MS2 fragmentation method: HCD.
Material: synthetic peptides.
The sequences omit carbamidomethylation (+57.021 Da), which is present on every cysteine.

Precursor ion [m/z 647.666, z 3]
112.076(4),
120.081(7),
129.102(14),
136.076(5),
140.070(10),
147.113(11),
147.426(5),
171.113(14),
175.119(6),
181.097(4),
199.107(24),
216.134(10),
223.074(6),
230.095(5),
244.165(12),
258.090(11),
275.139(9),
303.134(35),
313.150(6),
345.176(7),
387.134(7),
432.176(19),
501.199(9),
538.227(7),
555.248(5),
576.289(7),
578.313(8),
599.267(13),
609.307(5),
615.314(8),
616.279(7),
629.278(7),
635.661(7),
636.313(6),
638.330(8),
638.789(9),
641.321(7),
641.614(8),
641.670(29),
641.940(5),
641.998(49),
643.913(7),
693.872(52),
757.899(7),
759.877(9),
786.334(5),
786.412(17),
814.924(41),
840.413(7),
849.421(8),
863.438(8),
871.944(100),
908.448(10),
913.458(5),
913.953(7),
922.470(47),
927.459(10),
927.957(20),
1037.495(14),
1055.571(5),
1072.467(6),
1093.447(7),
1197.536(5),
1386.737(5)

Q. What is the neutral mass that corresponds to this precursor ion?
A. First m/z − 1.00728, then × 3: 1939.976 Da.

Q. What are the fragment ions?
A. 147.113 -> y1 +K | 244.165 -> y2 +P | 1386.737 -> y13 | 693.872 -> y13^2+ | 757.899 -> y14^2+ +Q | 786.412 -> y15^2+ +G | 814.924 -> y16^2+ +G | 871.944 -> y17^2+ +N | 922.470 -> y18^2+ +T | 615.314 -> y18^3+ | 199.107 -> b2 +PT | 313.150 -> b3 +N | 555.248 -> b6 +GGQ | 849.421 -> b17^2+ | 129.102 -> y1-H2O | 863.438 -> y17-NH3^2+ | 913.458 -> y18-H2O^2+ | 913.953 -> y18-NH3^2+ | 181.097 -> b2-H2O | 538.227 -> b6-NH3 | 840.413 -> b17-H2O^2+ | 171.113 -> a2 | 136.076 -> Y immonium

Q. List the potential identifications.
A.
- PTNGGQPYASPRPTVSSPK (99%)